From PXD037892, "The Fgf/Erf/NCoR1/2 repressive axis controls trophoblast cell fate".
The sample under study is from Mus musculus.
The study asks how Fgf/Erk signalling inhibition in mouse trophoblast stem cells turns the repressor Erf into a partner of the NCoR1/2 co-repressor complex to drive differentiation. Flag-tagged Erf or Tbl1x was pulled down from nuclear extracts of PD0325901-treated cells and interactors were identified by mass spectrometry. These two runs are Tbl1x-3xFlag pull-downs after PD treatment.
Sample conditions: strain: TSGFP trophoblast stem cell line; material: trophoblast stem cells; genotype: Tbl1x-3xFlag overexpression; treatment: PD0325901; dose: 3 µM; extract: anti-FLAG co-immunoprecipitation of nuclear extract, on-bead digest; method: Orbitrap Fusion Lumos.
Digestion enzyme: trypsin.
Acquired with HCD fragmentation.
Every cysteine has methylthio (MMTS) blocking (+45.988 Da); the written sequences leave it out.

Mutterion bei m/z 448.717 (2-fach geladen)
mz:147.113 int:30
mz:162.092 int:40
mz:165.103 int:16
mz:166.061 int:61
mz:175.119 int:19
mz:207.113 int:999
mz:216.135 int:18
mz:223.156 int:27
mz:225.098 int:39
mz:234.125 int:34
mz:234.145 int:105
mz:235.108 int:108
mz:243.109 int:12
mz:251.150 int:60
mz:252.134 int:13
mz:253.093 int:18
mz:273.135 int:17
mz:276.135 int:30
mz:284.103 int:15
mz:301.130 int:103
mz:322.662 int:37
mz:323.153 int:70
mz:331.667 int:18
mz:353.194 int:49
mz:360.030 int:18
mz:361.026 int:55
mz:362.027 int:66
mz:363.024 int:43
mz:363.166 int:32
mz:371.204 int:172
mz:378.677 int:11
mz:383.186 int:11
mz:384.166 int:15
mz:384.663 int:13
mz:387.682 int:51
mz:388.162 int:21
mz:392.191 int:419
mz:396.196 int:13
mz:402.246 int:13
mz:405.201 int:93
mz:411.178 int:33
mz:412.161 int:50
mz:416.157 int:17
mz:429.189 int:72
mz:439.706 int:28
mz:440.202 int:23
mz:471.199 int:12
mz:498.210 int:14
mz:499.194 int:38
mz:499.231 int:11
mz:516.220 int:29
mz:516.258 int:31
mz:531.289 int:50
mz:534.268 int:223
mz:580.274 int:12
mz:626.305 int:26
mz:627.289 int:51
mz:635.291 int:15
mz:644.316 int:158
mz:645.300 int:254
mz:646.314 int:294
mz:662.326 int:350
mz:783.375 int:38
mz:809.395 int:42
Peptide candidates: {"SFQYHSK": "confident, 99%"}
PTMs: none | Calculated monoisotopic mass: 895.4188 Da | Intensity explained: 65% | Bonds covered: 6 of 6 | Source protein: Plasminogen (Plg, P20918) | Protein positions: 63-69 | Organism: Mus musculus | Neutral mass: 895.419 Da | Residues whose order the peaks leave open: none
Interpreted peaks: {"y1": 147.113, "a2": 207.113, "y2-H2O": 216.135, "internal HS": 225.098, "y2": 234.145, "b2": 235.108, "internal YH-CO": 273.135, "internal FQ": 276.135, "internal YH": 301.130, "y5-H2O++": 322.662, "y5-NH3++": 323.153, "y5++": 331.667, "y3-H2O": 353.194, "b3": 363.166, "y3": 371.204, "internal YHS": 388.162, "y6-H2O++": 396.196, "y6++": 405.201, "internal QYH": 429.189, "precursor-NH3++": 440.202, "internal QYHS": 516.220, "y4-H2O": 516.258, "y4": 534.268, "y5-H2O": 644.316, "y5-NH3": 645.300, "y5": 662.326, "y6": 809.395}
Apparently also in the isolation window: IHDENLR, charge 2, m/z 448.73; its peaks: y1 175.119, b2 251.150, y3 402.246, y4 531.289, y5 646.314, y6 783.375